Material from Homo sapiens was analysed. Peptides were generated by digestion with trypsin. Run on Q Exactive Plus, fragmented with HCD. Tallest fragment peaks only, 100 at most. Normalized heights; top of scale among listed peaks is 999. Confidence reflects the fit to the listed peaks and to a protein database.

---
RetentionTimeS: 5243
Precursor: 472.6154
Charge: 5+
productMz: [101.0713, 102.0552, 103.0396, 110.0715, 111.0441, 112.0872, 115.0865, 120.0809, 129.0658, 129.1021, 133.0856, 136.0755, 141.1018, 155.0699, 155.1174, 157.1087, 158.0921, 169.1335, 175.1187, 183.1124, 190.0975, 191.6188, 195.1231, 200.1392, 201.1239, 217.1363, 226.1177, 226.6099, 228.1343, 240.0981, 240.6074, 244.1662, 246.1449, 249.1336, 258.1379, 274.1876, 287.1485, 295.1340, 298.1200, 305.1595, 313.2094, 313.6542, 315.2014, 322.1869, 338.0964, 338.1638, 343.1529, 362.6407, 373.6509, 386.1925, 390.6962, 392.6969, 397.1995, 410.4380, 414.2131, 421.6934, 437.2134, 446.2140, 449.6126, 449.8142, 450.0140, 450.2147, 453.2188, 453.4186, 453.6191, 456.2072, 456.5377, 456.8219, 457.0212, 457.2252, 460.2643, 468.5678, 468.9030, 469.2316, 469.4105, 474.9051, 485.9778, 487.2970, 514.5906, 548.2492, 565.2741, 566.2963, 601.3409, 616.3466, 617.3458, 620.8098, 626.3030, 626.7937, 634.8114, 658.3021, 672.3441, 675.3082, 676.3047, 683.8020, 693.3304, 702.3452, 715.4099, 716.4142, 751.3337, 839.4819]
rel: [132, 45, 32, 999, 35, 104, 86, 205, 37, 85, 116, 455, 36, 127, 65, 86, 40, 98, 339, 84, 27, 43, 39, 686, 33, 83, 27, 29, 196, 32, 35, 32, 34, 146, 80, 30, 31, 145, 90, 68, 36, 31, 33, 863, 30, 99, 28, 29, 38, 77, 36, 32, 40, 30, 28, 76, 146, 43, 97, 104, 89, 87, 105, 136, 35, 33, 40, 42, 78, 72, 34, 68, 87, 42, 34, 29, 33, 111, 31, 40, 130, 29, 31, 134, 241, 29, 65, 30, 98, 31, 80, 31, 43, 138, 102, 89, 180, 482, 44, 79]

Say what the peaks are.
175.1187 (y1) | 322.1869 (y2) | 437.2134 (y3) | 565.2741 (y4) | 693.3304 (y5) | 313.2094 (b2) | 157.1087 (b2++) | 240.6074 (b3++) | 298.1200 (b4++) | 362.6407 (b5++) | 343.1529 (b7+++) | 683.8020 (b10++) | 456.2072 (b10+++) | 158.0921 (y1-NH3) | 305.1595 (y2-NH3) | 548.2492 (y4-NH3) | 676.3047 (y5-NH3) | 338.1638 (y5-H2O++) | 191.6188 (b3-H3PO4++) | 249.1336 (b4-H3PO4++) | 626.3030 (b5-H3PO4) | 313.6542 (b5-H3PO4++) | 634.8114 (b10-H3PO4++) | 226.1177 (int(PQ)) | 101.0713 (imm Q) | 102.0552 (imm E) | 110.0715 (imm H) | 112.0872 (imm R-NH3) | 120.0809 (imm F) | 136.0755 (imm Y) | 456.5377 (b10+++ M+1)

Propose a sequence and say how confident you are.
RRS(ph)DEFRPQNYHQQDFR
Probability correct: 99%